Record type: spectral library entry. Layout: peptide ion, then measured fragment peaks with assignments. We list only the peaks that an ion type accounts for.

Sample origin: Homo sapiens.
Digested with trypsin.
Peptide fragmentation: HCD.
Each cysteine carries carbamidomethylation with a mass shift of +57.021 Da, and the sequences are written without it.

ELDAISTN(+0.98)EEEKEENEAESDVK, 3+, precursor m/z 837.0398
129.103;197 = y1-H2O
147.114;171 = y1
187.072;63 = internal DA
215.140;414 = a2
217.082;59 = internal TN(+0.98)
225.124;508 = b2-H2O
243.136;128 = b2
246.182;446 = y2
300.157;116 = internal LDA
340.152;999 = b3-H2O
358.162;156 = b3
361.213;55 = y3
387.188;55 = internal EEK
411.189;526 = b4-H2O
429.201;224 = b4
448.244;198 = y4
577.286;54 = y5
648.326;151 = y6
759.348;60 = y7-H2O
777.360;53 = y7
824.360;51 = y14-NH3++
832.867;182 = y14++
833.366;233 = y14++ isotope
890.370;170 = y15++
940.900;113 = y16++
984.419;374 = y17++
1020.453;126 = y9
1040.964;60 = y18++
1041.457;115 = y18++ isotope
1076.478;58 = y19++
1149.497;197 = y10
Match confidence: confident, 99%

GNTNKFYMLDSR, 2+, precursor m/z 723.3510
172.072;128 = b2
175.120;73 = y1
201.125;57 = internal LD-CO
216.099;66 = internal NT
229.118;62 = internal LD
243.146;67 = internal NK
245.126;52 = a3
255.110;54 = b3-H2O
262.152;999 = y2
273.120;84 = b3
377.180;87 = y3
490.264;77 = y4
498.235;66 = b5-NH3
621.305;215 = y5
637.818;61 = y10++
644.321;54 = b6-H2O
645.304;102 = b6-NH3
662.330;103 = b6
714.342;71 = prec-H2O++
714.838;226 = prec-NH3++
784.369;536 = y6
825.393;52 = b7
931.438;774 = y7
1059.534;194 = y8
1167.527;61 = b10-NH3
1173.575;108 = y9
1184.555;70 = b10
Match confidence: confident, 99%